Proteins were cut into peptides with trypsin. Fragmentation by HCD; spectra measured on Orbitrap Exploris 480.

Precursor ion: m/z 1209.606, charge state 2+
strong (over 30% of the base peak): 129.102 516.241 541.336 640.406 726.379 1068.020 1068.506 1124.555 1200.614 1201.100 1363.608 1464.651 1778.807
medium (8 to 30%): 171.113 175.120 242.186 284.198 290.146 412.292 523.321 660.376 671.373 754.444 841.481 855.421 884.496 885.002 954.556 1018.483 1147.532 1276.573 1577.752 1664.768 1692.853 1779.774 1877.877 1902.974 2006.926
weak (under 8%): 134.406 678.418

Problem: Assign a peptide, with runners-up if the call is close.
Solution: AVIKEVNSLTSEEYEPLPEDR, very high

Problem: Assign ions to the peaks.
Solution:
175.120 → y1+
290.146 → y2+
516.241 → y4+
726.379 → y6+
855.421 → y7+
1018.483 → y8+
1147.532 → y9+
1276.573 → y10+
1363.608 → y11+
1464.651 → y12+
1577.752 → y13+
1664.768 → y14+
1778.807 → y15+
1877.877 → y16+
2006.926 → y17+
1068.020 → y18++
1124.555 → y19++
171.113 → b2+
284.198 → b3+
412.292 → b4+
541.336 → b5+
640.406 → b6+
754.444 → b7+
841.481 → b8+
954.556 → b9+
1692.853 → b15+
1902.974 → b17+
523.321 → b5-H2O+
1200.614 → precursor-H2O++
1201.100 → precursor-NH3++
242.186 → internal IK

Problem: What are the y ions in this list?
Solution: y1, y2, y4, y6, y7, y8, y9, y10, y11, y12, y13, y14, y15, y16, y17, y18 and y19.

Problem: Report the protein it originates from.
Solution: Phosphoglucomutase/phosphomannomutase alpha/beta/alpha domain I (Amuc_0155, B2ULV5), residues 223 to 243.

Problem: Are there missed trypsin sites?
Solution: 1, namely after K4.

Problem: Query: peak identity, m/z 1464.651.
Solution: Ion: y12+. m/z: 1464.651. Corresponds to the last 12 residues (TSEEYEPLPEDR), charge 1+.